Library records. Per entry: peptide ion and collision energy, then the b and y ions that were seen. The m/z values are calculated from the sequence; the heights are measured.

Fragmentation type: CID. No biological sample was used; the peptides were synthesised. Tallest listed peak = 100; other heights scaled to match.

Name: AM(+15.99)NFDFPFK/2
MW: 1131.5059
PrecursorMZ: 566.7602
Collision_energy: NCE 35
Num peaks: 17
219.080 17 b2+
294.181 28 y2+
327.168 1 y5++
333.123 9 b3+
391.234 49 y3+
457.724 5 y7++
480.191 18 b4+
531.242 24 y8++
538.302 90 y4+
595.218 28 b5+
653.329 31 y5+
742.286 24 b6+
800.398 18 y6+
839.339 4 b7+
914.441 100 y7+
986.408 17 b8+
1061.476 1 y8+

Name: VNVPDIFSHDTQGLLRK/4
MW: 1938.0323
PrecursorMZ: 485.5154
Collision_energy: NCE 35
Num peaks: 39
147.113 1 y1+
177.132 1 y4+++
214.119 11 b2+
238.826 1 y6+++
265.195 1 y4++
272.508 1 y7+++
303.214 1 y2+
313.187 5 b3+
356.537 1 y9+++
385.547 1 y10+++
408.259 2 y7++
410.240 1 b4+
416.298 1 y3+
434.570 1 y11+++
465.772 1 y8++
472.265 5 y12+++
505.259 1 b9++
510.607 8 y13+++
525.267 1 b5+
529.382 1 y4+
534.301 1 y9++
542.958 100 y14+++
577.817 2 y10++
586.404 1 y5+
598.316 1 b16+++
613.296 1 b11++
638.351 1 b6+
651.352 3 y11++
677.325 1 b12++
705.836 1 b13++
707.894 2 y12++
714.462 1 y6+
762.378 1 b14++
765.407 2 y13++
785.419 1 b7+
813.934 10 y14++
863.468 1 y15++
872.451 1 b8+
930.537 1 y8+

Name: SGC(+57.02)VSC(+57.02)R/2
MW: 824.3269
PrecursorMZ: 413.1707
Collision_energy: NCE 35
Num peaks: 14
145.061 3 b2+
175.119 4 y1+
261.129 1 y4++
305.091 38 b3+
335.150 15 y2+
341.144 83 y5++
369.655 9 y6++
404.160 76 b4+
422.182 100 y3+
491.192 4 b5+
521.250 70 y4+
651.223 3 b6+
681.281 10 y5+
738.302 1 y6+

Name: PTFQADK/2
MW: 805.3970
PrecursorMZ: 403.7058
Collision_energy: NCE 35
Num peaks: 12
147.113 26 y1+
199.108 23 b2+
231.121 4 y4++
262.140 7 y2+
333.177 14 y3+
355.179 27 y6++
461.235 17 y4+
474.235 8 b4+
545.272 14 b5+
608.304 100 y5+
660.299 43 b6+
709.352 54 y6+

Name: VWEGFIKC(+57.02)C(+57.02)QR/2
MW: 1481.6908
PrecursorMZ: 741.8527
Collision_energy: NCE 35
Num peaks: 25
286.155 25 b2+
303.178 3 y2+
376.171 6 y5++
415.198 7 b3+
432.713 13 y6++
463.208 21 y3+
472.219 7 b4+
506.247 5 y7++
534.758 72 y8++
590.768 47 b9++
599.279 57 y9++
619.287 20 b5+
623.239 98 y4+
692.318 74 y10++
732.372 49 b6+
751.334 100 y5+
860.466 3 b7+
864.418 64 y6+
1011.486 23 y7+
1020.497 6 b8+
1068.508 74 y8+
1180.528 9 b9+
1197.550 55 y9+
1308.586 5 b10+
1383.630 1 y10+

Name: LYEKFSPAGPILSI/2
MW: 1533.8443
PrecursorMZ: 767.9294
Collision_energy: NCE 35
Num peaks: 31
219.134 3 y2+
277.155 10 b2+
332.218 12 y3+
406.197 12 b3+
433.226 1 b7++
445.302 2 y4+
497.256 1 b9++
534.292 17 b4+
542.355 32 y5+
545.782 7 b10++
565.334 2 y11++
599.376 37 y6+
602.324 36 b11++
629.856 16 y12++
658.866 79 b12++
670.413 14 y7+
681.361 23 b5+
702.382 100 b13++
711.387 29 y13++
854.498 31 y9+
865.445 7 b7+
936.483 42 b8+
993.504 34 b9+
1001.567 26 y10+
1090.557 3 b10+
1129.662 20 y11+
1203.641 39 b11+
1258.704 19 y12+
1316.725 21 b12+
1403.757 1 b13+
1421.767 1 y13+

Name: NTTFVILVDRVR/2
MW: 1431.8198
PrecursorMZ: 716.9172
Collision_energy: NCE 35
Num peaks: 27
216.098 3 b2+
274.187 17 y2+
317.146 2 b3+
379.238 2 y6++
430.288 100 y3+
435.780 3 y7++
464.214 3 b4+
485.314 7 y8++
545.315 12 y4+
558.848 10 y9++
563.282 12 b5+
580.327 1 b10++
609.372 16 y10++
629.861 1 b11++
644.384 5 y5+
676.366 11 b6+
757.468 10 y6+
789.451 9 b7+
870.552 13 y7+
888.519 7 b8+
969.620 6 y8+
1003.546 8 b9+
1116.689 3 y9+
1159.647 10 b10+
1217.736 1 y10+
1258.715 16 b11+
1318.784 1 y11+

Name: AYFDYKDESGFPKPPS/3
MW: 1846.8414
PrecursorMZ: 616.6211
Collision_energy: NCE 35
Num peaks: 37
203.103 1 y2+
235.108 6 b2+
263.155 12 y5++
300.155 9 y3+
336.689 5 y6++
365.200 1 y7++
382.176 2 b3+
408.716 1 y8++
428.250 2 y4+
452.198 1 b7++
473.237 1 y9++
497.203 3 b4+
516.719 1 b8++
525.303 85 y5+
560.235 8 b9++
588.746 20 b10++
594.798 3 y11++
660.266 6 b5+
662.280 69 b11++
672.372 4 y6+
676.330 7 y12++
710.806 2 b12++
729.393 5 y7+
733.844 21 y13++
774.854 1 b13++
788.361 2 b6+
807.378 100 y14++
816.425 1 y8+
823.380 5 b14++
903.388 1 b7+
945.468 1 y9+
1032.431 2 b8+
1060.495 1 y10+
1119.463 2 b9+
1176.484 9 b10+
1188.589 1 y11+
1323.553 4 b11+

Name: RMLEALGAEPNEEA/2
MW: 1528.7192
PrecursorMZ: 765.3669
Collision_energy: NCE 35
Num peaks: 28
219.098 1 y2+
288.149 1 b2+
348.140 1 y3+
386.213 1 b7++
401.233 1 b3+
462.183 1 y4+
486.253 1 b9++
530.276 8 b4+
534.779 1 b10++
559.236 72 y5+
591.800 1 b11++
601.313 10 b5+
656.322 17 b12++
688.278 27 y6+
714.397 40 b6+
720.843 51 b13++
771.418 3 b7+
816.337 25 y8+
842.455 50 b8+
929.421 8 y9+
971.498 100 b9+
1000.458 6 y10+
1068.551 1 b10+
1129.501 2 y11+
1182.594 3 b11+
1242.585 1 y12+
1311.636 7 b12+
1440.679 1 b13+

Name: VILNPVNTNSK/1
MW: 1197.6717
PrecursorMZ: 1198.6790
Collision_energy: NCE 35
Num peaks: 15
348.188 1 y3+
440.287 2 b4+
449.235 6 y4+
537.340 2 b5+
563.278 30 y5+
636.408 5 b6+
662.347 3 y6+
750.451 5 b7+
759.400 100 y7+
851.499 8 b8+
873.442 35 y8+
965.541 4 b9+
986.527 32 y9+
1052.573 5 b10+
1099.611 2 y10+

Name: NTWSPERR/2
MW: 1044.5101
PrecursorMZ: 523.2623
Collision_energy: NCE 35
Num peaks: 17
175.119 31 y1+
216.098 12 b2+
279.161 5 y4++
322.677 6 y5++
331.220 100 y2+
402.177 18 b3+
415.717 25 y6++
436.206 1 b7++
460.263 1 y3+
466.241 15 y7++
489.209 26 b4+
557.315 16 y4+
586.262 2 b5+
644.347 15 y5+
715.305 27 b6+
830.427 6 y6+
871.406 25 b7+

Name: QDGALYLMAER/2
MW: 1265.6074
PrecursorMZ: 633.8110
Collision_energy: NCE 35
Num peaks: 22
244.093 10 b2+
301.114 3 b3+
304.162 11 y2+
310.165 2 y5++
372.151 12 b4+
375.199 33 y3+
448.239 2 y7++
485.235 13 b5+
506.239 51 y4+
512.268 2 y9++
569.782 4 y10++
619.323 82 y5+
648.299 5 b6+
761.383 6 b7+
782.387 100 y6+
892.423 7 b8+
895.471 48 y7+
963.460 4 b9+
966.508 5 y8+
1023.529 21 y9+
1092.503 4 b10+
1138.556 16 y10+